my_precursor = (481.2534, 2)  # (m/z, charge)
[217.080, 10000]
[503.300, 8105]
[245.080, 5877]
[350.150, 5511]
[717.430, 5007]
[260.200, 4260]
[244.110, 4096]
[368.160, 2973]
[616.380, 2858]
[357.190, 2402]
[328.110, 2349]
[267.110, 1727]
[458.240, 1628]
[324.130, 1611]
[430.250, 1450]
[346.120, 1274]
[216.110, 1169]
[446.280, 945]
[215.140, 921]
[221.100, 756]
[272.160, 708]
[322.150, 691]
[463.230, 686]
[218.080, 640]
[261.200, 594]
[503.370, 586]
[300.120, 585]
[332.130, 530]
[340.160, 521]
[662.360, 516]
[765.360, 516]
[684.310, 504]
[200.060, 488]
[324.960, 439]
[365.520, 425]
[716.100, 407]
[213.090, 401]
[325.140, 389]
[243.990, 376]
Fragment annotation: 260.200 [y2 +IK] | 446.280 [y3 +W] | 503.300 [y4 +G] | 616.380 [y5 +I] | 717.430 [y6 +T] | 245.080 [b2 +DE] | 346.120 [b3 +T] | 328.110 [b3-H2O] | 684.310 [b6-H2O] | 217.080 [a2] | 215.140 [internal-TI] | 244.110 [internal-GW] | 272.160 [internal-TIG] | 458.240 [internal-TIGW]
Proposed peptide: DETIGWIK
How sure: confident, 99%
Competing matches: none
Mods: none
Error: +0.6 ppm
Explained intensity: 65%
Neutral mass: 960.492 Da
Cleavage: one end was not made by the enzyme
Residues the ladder does not order: D1-E2, I7-K8

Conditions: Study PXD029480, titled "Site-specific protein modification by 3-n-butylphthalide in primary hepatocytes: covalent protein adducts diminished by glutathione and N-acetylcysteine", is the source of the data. Derived from Rattus norvegicus. The study compares the hepatotoxicity of 3-n-butylphthalide and its major metabolites in primary human and rat hepatocytes, and maps covalent protein adducts formed by the reactive metabolite 3-OH-NBP. It also tests whether glutathione or N-acetylcysteine reduces these adducts. The single deposited run appears to be a control sample from rat hepatocytes. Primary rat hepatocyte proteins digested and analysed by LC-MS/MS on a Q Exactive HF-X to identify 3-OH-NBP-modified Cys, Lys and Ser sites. The protein sample was treated with trypsin for digestion. Acquired on Q Exactive HF-X.